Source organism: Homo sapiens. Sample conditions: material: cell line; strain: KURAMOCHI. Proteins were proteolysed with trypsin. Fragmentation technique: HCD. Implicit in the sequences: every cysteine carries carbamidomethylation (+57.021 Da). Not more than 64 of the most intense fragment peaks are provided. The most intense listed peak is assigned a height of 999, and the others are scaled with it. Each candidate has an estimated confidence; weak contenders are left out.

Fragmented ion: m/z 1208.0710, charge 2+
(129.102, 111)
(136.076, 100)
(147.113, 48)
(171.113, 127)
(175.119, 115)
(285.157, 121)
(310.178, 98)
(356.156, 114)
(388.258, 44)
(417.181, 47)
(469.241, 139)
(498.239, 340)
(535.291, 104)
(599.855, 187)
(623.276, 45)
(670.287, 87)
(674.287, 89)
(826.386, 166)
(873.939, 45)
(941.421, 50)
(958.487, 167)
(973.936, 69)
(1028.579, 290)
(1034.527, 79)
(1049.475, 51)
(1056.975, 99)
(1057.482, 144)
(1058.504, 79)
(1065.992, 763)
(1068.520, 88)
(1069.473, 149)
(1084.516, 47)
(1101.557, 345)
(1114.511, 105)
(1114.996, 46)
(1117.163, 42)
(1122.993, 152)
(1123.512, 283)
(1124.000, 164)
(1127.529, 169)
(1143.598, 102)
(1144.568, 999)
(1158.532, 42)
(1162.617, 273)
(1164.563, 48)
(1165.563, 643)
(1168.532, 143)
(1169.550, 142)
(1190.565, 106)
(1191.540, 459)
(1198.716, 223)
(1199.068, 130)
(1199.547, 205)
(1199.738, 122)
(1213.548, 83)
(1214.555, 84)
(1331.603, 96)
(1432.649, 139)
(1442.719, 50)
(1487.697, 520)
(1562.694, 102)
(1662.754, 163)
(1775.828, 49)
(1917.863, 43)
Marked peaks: 147.113 y(1); 310.178 y(2); 498.239 y(4); 670.287 y(6); 826.386 y(7); 941.421 y(8); 1069.473 y(9); 1168.532 y(10); 1331.603 y(11); 1432.649 y(12); 1662.754 y(14); 1775.828 y(15); 973.936 y(17)^2+; 1065.992 y(19)^2+; 1158.532 y(21)^2+; 171.113 b(2); 285.157 b(3); 469.241 b(5); 1084.516 b(11); 129.102 y(1)-H2O; 1056.975 y(19)-H2O^2+; 1057.482 y(19)-NH3^2+; 1114.511 y(20)-NH3^2+; 623.276 b(7)-NH3; 1199.068 prec-H2O^2+; 1199.547 prec-NH3^2+; 356.156 internal-NPSG; 136.076 imm(Y)
Hits: {"VANPSGNLTETYVQDRGDGMYK": "99%"}
Modifications: none
Monoisotopic mass: 2414.1172 Da
Precursor mass error: +4.2 ppm
Share of listed intensity explained: 37%
Cleavages seen: 16 of 21
Protein: Filamin-A (FLNA, P21333)
Location: 1297-1318
Taxon: Homo sapiens
Measured neutral mass: 2414.127 Da